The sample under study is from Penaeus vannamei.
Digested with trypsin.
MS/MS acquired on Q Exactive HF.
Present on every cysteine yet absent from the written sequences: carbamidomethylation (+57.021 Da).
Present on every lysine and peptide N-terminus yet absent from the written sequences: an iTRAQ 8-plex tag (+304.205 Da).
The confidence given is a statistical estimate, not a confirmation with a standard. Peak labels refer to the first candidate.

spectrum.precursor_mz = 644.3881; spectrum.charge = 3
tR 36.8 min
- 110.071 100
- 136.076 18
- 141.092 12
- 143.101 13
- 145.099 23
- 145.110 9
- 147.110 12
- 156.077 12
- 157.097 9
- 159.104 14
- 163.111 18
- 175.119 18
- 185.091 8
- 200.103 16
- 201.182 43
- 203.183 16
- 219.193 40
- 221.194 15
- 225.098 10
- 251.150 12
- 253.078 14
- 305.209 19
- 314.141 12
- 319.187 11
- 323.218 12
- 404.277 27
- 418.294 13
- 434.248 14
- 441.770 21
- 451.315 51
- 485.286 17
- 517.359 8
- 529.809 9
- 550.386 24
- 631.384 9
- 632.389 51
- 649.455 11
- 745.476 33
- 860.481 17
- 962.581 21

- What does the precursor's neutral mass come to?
  In daltons, 1930.142, from (m/z − 1.00728) × 3.

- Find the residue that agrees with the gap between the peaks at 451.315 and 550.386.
  The observed gap, 99.071, agrees with the residue mass of valine (V), 99.068.

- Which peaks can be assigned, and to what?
  110.071 [imm H]; 157.097 [internal SP-CO]; 185.091 [internal SP]; 225.098 [internal HS]; 251.150 [internal LH]; 404.277 [b1]; 441.770 [b5++]; 451.315 [y1]; 485.286 [b6++]; 517.359 [b2]; 550.386 [y2]; 632.389 [b3]; 649.455 [y3]; 745.476 [b4]; 962.581 [y6]

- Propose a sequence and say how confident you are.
  1) VIDLHSPSEVVK: 99%

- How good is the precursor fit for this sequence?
  Taking 644.3856 as the calculated m/z, the error equals +3.9 ppm.

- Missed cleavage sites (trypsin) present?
  There are none.

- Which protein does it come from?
  Small ribosomal subunit protein uS10 (C7M84_008105, A0A3R7M5H8), residues 98 to 109.